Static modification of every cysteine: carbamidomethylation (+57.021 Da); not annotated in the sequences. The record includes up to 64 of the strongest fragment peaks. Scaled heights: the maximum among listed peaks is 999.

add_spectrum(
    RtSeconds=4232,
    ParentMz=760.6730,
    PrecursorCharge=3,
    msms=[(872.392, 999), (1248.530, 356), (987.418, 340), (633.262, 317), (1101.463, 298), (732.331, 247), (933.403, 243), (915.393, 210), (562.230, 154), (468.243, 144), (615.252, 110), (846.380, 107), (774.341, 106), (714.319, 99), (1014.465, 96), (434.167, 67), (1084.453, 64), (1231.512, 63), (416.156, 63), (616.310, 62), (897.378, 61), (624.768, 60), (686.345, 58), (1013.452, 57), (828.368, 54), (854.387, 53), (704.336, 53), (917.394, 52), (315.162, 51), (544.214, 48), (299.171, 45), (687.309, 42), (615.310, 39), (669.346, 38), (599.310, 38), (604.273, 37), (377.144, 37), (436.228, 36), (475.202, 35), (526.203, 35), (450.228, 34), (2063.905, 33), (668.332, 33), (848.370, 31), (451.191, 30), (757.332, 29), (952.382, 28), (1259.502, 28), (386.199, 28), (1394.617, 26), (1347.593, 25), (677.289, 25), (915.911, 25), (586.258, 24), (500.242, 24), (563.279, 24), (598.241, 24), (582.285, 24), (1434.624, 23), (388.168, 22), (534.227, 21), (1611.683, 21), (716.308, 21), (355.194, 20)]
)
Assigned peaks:
* 468.243 = y4
* 615.310 = y5 +F
* 388.168 = y6^2 +C
* 872.392 = y7 +P
* 987.418 = y8 +D
* 1101.463 = y9 +N
* 1248.530 = y10 +F
* 624.768 = y10^2
* 1347.593 = y11 +V
* 1434.624 = y12 +S
* 434.167 = b4
* 562.230 = b5 +Q
* 633.262 = b6 +A
* 732.331 = b7 +V
* 846.380 = b8 +N
* 933.403 = b9 +S
* 450.228 = y4-H2O
* 757.332 = y6-H2O
* 854.387 = y7-H2O
* 1231.512 = y10-NH3
* 416.156 = b4-H2O
* 544.214 = b5-H2O
* 615.252 = b6-H2O
* 714.319 = b7-H2O
* 828.368 = b8-H2O
* 915.393 = b9-H2O
* 1014.465 = b10-H2O
* 704.336 = a7
* 299.171 = int VQA
* 315.162 = int SVQ
* 377.144 = int FND
* 386.199 = int SVQA
Candidate sequences: {"SCSVQAVNSVFNDPCFGTYK": "secure, 99%"}
Molecular formula: C98H146N26O33S2 | Theoretical neutral mass: 2278.9987 Da | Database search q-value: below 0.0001 | Precursor neutral mass: 2278.997 Da | Order not fixed by the main ion series: S1-V4, G17-K20

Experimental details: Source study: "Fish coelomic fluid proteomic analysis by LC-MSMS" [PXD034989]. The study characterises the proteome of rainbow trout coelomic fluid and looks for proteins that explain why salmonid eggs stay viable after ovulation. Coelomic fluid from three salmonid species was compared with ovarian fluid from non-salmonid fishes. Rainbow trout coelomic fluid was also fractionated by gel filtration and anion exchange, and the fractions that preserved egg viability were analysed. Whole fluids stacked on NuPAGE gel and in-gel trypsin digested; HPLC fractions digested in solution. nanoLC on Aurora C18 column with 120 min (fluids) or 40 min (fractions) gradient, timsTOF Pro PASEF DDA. Proteins were digested with trypsin. Acquired on timsTOF Pro.